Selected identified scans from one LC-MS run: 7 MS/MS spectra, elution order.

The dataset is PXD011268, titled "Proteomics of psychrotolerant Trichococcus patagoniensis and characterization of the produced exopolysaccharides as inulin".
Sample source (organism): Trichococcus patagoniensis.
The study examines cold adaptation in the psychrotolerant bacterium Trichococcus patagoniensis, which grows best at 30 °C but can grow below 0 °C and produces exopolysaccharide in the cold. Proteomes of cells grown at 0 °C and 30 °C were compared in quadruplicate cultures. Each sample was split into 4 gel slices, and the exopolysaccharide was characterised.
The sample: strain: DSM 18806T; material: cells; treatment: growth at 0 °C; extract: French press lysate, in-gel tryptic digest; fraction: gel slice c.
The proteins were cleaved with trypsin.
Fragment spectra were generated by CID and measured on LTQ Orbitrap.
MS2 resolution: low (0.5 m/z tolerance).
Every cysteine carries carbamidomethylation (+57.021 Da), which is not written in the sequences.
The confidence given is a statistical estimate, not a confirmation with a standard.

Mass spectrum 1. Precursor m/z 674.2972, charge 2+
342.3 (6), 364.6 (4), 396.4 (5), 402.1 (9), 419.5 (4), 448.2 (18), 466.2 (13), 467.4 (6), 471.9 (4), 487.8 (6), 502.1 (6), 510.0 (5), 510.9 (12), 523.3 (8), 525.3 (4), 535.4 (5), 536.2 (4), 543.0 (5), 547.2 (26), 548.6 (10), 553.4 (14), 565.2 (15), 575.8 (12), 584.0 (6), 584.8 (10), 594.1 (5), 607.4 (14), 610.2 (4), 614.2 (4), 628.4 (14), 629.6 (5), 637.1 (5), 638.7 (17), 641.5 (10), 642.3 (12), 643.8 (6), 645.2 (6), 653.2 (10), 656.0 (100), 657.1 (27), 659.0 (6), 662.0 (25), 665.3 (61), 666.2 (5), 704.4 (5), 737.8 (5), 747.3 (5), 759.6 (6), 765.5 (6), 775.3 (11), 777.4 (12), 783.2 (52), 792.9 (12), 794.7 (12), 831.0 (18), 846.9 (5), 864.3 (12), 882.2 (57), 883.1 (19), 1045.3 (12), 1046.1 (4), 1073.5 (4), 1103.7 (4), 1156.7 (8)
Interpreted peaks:
mz,ion
783.2,y6+
565.2,b6+
536.2,y4-NH3+
547.2,b6-H2O+
448.2,y3-H2O+ or b5-H2O+
466.2,y3+ or b5+
864.3,b9-H2O+ or y7-H2O+
882.2,y7+ or b9+
1045.3,y8+ or b10+
665.3,precursor-H2O++
Sequences that fit:
  GSGTYVDDSYQR (99%)
Calculated monoisotopic mass: 1346.5739 Da

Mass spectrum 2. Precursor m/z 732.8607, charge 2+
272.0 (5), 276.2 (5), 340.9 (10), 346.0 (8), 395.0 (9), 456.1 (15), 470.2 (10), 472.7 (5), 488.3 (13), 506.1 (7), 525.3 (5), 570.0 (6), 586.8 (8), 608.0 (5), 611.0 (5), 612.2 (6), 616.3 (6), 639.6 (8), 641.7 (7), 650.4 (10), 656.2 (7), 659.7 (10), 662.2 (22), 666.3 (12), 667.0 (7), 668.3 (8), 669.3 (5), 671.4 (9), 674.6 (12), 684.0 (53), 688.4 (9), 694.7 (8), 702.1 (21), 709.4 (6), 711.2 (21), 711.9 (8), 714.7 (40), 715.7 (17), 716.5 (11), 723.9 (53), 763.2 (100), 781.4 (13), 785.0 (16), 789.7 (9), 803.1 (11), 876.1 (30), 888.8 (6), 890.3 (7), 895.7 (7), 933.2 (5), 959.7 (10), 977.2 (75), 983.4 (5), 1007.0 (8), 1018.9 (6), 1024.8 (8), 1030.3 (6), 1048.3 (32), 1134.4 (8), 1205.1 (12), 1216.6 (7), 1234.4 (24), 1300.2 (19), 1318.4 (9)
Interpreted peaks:
mz,ion
662.2,y6+
763.2,y7+
876.1,y8+
977.2,y9+
1048.3,y10+
1234.4,y12+
346.0,b3+
702.1,b7+
803.1,b8+
890.3,b9+
1134.4,b11+
1205.1,b12+
1318.4,b13+
1030.3,y10-H2O+
684.0,b7-H2O+
723.9,precursor-H2O++
Sequences that fit:
  TEDAATITSEDALK (99%)
Calculated monoisotopic mass: 1463.6991 Da

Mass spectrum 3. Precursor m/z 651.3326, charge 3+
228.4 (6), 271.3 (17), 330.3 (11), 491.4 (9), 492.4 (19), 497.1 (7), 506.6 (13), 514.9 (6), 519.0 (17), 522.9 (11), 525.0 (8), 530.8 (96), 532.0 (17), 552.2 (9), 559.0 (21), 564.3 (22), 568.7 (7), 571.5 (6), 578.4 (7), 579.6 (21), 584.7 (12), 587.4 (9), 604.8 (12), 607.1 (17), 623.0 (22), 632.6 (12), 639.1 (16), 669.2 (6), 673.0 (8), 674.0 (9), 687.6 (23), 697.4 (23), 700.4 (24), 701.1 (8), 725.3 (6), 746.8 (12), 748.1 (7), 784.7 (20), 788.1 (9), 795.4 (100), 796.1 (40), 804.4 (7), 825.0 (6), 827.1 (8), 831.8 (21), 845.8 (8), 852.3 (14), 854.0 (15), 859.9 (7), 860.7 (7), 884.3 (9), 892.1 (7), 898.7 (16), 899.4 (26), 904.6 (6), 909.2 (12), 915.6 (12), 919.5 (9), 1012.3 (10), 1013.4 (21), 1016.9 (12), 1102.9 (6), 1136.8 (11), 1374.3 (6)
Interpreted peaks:
mz,ion
525.0,y9++
697.4,y12++
746.8,y13++
884.3,y16++
904.6,b9+
687.6,b13++
854.0,b16++
Sequences that fit:
  ALGAFVDETQQNVEGFVK (90%)
Calculated monoisotopic mass: 1950.9687 Da

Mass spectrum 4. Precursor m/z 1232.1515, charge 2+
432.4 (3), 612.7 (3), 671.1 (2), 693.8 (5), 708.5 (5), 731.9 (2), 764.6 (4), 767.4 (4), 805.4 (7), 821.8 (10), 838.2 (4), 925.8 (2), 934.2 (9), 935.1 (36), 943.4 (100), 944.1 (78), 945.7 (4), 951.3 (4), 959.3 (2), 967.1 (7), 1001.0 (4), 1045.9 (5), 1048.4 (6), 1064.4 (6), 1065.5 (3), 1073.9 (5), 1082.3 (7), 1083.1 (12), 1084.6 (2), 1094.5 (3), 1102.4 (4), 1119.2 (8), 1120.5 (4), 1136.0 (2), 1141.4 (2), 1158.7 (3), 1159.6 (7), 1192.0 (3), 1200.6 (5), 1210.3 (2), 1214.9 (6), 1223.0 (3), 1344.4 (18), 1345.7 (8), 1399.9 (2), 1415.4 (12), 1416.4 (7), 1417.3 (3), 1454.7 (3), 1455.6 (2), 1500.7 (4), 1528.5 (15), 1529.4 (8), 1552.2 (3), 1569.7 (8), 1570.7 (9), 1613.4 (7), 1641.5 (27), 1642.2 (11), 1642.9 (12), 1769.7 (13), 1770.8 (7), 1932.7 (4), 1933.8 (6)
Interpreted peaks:
mz,ion
935.1,y8+
1048.4,y9+
943.4,y17++
1001.0,y18++
1082.3,y19++
1344.4,b12+
1415.4,b13+
1528.5,b14+
1641.5,b15+
1769.7,b16+
1932.7,b17+
934.2,y17-H2O++
1223.0,precursor-H2O++
1416.4,b13+ 13C
1529.4,b14+ 13C
1933.8,b17+ 13C
Sequences that fit:
  AVEYDPNRTANIALIQYVDGIK (99%)
Calculated monoisotopic mass: 2462.2805 Da

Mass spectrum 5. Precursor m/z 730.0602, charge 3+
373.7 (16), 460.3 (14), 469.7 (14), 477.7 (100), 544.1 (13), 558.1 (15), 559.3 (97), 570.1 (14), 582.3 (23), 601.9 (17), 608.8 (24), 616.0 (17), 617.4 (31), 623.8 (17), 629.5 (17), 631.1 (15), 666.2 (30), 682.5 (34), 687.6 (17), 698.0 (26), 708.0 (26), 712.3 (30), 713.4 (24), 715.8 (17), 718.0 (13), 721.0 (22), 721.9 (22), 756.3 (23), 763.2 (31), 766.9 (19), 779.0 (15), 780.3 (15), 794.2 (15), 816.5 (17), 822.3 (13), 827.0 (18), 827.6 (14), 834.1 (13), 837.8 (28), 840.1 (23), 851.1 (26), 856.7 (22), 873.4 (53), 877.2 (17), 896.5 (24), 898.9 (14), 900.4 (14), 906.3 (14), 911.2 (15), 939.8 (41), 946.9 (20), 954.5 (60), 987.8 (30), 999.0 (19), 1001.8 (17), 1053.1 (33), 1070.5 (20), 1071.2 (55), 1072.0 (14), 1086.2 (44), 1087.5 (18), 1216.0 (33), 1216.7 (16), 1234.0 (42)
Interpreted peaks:
mz,ion
954.5,y8+
477.7,y8++
559.3,y9++
616.0,y10++
715.8,y12++
780.3,y13++
837.8,y14++
873.4,y15++
582.3,y5-H2O+
666.2,b12++ or y11++
Sequences that fit:
  LSELADEVTLYPQELVNVR (90%)
Calculated monoisotopic mass: 2187.1423 Da

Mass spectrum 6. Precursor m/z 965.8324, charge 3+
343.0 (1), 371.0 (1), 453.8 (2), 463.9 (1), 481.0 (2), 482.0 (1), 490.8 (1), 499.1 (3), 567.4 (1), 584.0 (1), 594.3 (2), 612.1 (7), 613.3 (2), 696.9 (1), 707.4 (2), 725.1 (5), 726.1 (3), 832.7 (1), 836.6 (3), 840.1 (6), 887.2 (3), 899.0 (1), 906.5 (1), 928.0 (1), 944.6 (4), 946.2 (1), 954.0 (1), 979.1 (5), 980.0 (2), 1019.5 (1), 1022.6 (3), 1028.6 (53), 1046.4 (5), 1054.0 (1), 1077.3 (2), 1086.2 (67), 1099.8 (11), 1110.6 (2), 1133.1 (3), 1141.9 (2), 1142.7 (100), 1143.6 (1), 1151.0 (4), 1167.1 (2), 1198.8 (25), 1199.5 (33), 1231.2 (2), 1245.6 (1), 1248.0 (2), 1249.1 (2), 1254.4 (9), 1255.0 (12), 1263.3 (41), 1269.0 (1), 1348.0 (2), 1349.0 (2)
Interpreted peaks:
mz,ion
944.6,y16++
1028.6,y18++
1086.2,y19++
1142.7,y20++
1199.5,y21++
1263.3,y22++
499.1,b5+
612.1,b6+
725.1,b7+
840.1,b8+
1255.0,y22-NH3++
481.0,b5-H2O+
613.3,b6+ 13C
726.1,b7+ 13C
Sequences that fit:
  LSGIQIIDPADYAELDEM(+15.99)VASFVARR (90%)
Calculated monoisotopic mass: 2894.4484 Da

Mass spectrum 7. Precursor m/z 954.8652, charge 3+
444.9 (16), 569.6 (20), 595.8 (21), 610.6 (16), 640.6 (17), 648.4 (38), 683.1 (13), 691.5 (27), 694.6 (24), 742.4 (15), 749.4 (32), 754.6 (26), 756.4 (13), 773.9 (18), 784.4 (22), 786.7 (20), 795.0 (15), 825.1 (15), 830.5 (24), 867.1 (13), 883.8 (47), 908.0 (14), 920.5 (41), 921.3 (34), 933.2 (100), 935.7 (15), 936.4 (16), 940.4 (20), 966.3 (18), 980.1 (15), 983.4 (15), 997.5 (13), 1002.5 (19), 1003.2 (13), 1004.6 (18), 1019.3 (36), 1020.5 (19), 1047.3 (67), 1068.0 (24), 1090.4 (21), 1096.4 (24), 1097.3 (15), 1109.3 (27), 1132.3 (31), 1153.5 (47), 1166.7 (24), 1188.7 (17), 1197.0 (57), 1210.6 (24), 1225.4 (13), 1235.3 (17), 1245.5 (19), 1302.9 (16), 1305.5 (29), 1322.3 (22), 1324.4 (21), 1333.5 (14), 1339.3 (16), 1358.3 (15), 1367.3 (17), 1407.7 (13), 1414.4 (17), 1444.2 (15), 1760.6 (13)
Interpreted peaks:
mz,ion
694.6,y6+
883.8,y16++
933.2,y17++
983.4,y18++
1047.3,y19++
1197.0,y22++
997.5,b9+
1096.4,b10+
1019.3,b19++
1245.5,b23++
1097.3,b10+ 13C
Sequences that fit:
  IQEVEGIEVVAINDLTDAKMLAHLLK (90%)
Calculated monoisotopic mass: 2861.5572 Da